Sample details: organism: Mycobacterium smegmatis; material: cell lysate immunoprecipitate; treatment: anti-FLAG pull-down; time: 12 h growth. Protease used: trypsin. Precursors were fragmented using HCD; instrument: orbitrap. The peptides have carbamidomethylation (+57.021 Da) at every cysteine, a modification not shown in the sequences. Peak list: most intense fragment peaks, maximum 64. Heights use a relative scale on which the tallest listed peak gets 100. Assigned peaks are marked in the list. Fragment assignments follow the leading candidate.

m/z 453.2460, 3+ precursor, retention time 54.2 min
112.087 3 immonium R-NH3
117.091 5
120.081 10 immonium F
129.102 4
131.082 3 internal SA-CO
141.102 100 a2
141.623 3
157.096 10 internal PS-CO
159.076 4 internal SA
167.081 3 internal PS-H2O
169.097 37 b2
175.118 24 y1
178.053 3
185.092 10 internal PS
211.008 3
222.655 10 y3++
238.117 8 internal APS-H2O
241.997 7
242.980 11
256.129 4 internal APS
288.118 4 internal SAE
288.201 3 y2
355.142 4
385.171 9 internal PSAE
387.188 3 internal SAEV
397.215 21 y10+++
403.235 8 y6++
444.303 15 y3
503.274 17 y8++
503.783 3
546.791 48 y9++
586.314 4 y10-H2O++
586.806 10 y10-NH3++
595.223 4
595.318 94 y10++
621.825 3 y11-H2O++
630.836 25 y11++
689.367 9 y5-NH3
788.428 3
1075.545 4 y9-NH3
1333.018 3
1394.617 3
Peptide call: PAPSAEVFDRLR [confident, 99%]
Mods: none
Theoretical neutral mass: 1356.7150 Da
Precursor error: +0.9 ppm
Intensity explained: 90%
Bonds covered: 8 of 11